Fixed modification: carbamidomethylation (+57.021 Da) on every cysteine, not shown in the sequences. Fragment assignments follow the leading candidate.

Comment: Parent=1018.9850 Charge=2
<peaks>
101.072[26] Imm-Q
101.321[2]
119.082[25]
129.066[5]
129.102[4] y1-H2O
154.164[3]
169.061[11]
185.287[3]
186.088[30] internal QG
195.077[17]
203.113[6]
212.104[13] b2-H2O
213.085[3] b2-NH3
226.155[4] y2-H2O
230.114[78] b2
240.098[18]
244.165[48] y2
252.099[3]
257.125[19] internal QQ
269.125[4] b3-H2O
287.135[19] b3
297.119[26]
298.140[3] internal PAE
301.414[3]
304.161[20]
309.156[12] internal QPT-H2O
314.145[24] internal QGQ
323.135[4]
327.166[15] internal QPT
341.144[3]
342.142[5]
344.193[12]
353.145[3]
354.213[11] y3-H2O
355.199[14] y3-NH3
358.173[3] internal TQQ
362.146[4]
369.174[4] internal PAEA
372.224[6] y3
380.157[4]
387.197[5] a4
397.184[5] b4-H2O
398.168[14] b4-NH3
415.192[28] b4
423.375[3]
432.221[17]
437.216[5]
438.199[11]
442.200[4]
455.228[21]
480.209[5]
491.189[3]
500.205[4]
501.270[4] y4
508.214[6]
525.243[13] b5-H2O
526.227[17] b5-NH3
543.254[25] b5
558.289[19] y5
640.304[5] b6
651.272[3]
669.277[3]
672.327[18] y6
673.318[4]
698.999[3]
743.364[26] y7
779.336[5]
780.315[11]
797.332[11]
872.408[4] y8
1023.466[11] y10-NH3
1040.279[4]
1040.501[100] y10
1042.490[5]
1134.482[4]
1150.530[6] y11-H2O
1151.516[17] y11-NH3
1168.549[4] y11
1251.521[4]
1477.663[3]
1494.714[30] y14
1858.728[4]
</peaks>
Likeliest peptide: TQGQQPTQQPAEANGEQPK [confident, 99%]
Formula: C83H133N27O33
Theoretical neutral mass: 2035.9559 Da
Precursor mass error: -0.2 ppm
Source protein: Polyadenylate-binding protein, cytoplasmic and nuclear (pabp-1, Q7S6N6)
Organism: Neurospora crassa
Order taken from the database: T1-Q2, T7-Q8, P10-A11, P18-K19

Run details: The sample was prepared from Neurospora crassa. Sample conditions: strain: FGSC 2489; genotype: wild type; medium: Vogel's salts, pre-grown on 2% sucrose; treatment: D-galacturonic acid + L-rhamnose; dose: 1 mM each; time: 2 minute. For digestion, trypsin was used. The data come from Q Exactive.